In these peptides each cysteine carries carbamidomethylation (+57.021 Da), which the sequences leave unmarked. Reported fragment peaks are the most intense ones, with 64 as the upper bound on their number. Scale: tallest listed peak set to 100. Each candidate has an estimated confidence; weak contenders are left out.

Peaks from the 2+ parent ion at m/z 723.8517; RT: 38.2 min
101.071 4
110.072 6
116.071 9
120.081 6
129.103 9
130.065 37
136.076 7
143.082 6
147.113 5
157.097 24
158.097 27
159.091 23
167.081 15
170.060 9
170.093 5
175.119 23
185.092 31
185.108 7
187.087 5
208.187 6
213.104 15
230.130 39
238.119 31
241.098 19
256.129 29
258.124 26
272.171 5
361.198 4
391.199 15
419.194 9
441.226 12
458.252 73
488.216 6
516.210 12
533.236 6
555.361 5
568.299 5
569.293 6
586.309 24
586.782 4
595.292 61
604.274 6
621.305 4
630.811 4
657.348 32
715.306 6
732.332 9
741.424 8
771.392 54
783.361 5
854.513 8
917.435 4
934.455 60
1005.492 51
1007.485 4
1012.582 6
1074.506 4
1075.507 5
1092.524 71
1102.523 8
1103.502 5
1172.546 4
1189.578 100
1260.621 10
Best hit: WAPSAYNAQPWR (0.99)
Elemental formula: C68H91N19O17
Precursor mass error: +3.3 ppm
Matched intensity: 75%
Bond coverage: 11 of 11
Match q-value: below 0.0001
Precursor neutral mass: 1445.689 Da
Order not shown by the fragments: none
Fragment assignments: 175.119: y1, 361.198: y2, 458.252: y3, 586.309: y4, 657.348: y5, 771.392: y6, 934.455: y7, 1005.492: y8, 1092.524: y9, 1189.578: y10, 595.292: y10^2+, 1260.621: y11, 630.811: y11^2+, 258.124: b2, 441.226: y3-17, 568.299: y4-18, 917.435: y7-17, 1074.506: y9-18, 1075.507: y9-17, 1172.546: y10-17, 586.782: y10-17^2+, 230.130: a2, 157.097: int PS-28, 167.081: int PS-18, 185.092: int PS, 238.119: int APS-18, 256.129: int APS, 419.194: int PSAY, 533.236: int PSAYN, 604.274: int PSAYNA, 101.071: imm(Q), 136.076: imm(Y), 159.091: imm(W)

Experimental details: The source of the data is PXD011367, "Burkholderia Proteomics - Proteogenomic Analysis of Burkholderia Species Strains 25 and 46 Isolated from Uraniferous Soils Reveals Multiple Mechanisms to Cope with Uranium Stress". Species: Burkholderia sp. H5.7(2011). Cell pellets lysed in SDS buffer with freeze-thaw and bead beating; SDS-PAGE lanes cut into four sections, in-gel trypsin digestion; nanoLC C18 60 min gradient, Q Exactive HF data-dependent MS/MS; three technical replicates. Digested with trypsin.